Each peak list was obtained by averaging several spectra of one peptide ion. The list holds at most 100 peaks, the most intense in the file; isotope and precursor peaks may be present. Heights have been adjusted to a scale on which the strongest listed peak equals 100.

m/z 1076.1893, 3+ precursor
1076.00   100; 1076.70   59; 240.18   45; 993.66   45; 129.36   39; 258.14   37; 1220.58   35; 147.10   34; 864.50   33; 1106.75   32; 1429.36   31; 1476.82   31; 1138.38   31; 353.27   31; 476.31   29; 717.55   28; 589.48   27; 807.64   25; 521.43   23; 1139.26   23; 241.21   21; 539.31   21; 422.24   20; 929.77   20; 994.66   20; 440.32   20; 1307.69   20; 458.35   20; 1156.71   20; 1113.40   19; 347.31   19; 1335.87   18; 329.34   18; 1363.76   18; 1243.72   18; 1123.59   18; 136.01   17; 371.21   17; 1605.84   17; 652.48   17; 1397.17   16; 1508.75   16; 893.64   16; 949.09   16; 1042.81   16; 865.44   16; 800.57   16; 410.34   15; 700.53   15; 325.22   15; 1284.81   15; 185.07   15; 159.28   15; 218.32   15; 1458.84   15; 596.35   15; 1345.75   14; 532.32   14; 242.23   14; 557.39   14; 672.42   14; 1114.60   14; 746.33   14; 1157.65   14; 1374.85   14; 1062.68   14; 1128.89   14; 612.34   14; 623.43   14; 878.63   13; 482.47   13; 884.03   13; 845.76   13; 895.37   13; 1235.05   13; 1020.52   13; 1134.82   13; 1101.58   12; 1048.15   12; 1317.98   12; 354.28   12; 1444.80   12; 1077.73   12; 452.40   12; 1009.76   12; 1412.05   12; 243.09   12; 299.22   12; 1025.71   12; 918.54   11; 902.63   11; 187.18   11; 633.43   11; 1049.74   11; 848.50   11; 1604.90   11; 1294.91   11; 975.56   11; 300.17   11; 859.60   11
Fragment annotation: 147.10 (y1); 218.32 (y2); 258.14 (b2); 347.31 (y3); 371.21 (b3); 458.35 (b4); 476.31 (y4); 557.39 (b5); 589.48 (y5); 717.55 (y6); 864.50 (y7); 865.44 (y7 isotope); 975.56 (y8-H2O); 993.66 (y8); 994.66 (y8 isotope); 1101.58 (b10-H2O); 1106.75 (y9); 1220.58 (y10); 1307.69 (y11); 1335.87 (y23^2); 1363.76 (b12); 1476.82 (b13); 1508.75 (y13); 1604.90 (b14)
Putative peptide: EQISVLQLAHEDLQNSNSNLEM(+15.99)QLEEAK
Assignment confidence: high
PTMs: oxidation on M22
Theoretical neutral mass: 3225.5460 Da
Share of listed intensity explained: 29%
Stretches of unproven order: E1-Q2, L6-D12, S16-N17

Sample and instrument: The sample analysed here came from Zea mays. Ions fragmented via HCD. Low-resolution MS/MS; allow 0.5 m/z on fragment masses.